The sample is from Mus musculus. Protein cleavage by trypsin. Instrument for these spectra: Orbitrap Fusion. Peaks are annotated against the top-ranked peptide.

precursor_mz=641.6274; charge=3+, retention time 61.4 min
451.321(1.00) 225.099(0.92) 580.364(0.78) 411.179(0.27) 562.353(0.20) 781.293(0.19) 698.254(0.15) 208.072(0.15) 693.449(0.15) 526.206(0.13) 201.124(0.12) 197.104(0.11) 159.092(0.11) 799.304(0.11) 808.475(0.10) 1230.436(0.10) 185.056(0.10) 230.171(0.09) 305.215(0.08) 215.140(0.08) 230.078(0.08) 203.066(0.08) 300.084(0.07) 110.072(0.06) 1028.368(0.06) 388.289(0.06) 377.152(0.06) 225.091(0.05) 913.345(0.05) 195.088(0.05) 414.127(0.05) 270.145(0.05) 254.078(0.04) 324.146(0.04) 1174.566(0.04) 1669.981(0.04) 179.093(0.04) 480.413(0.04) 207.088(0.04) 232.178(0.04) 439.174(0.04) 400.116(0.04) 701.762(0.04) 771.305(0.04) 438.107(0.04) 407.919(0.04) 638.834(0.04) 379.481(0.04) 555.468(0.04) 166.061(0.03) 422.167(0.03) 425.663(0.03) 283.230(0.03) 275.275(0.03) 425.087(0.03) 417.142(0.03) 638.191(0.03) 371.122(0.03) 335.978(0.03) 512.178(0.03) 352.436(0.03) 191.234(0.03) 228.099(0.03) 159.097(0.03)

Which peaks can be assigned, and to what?
451.321: y1 | 580.364: y2 | 693.449: y3 | 808.475: y4 | 225.099: b2 | 411.179: b3 | 526.206: b4 | 698.254: b6 | 799.304: b7 | 913.345: b8 | 1028.368: b9 | 1230.436: b11 | 562.353: y2-H2O | 207.088: b2-H2O | 781.293: b7-H2O | 197.104: a2 | 771.305: a7 | 185.056: int(DS-H2O) | 203.066: int(DS) | 230.078: int(ND) | 324.146: int(HW) | 417.142: int(WDD) | 439.174: int(HWD) | 110.072: Imm-H | 159.092: Imm-W | 305.215: intact tag

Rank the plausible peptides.
SHWDDGTNDSDLEK(+304.21)
Confidence: 0.99
Alternatives: none found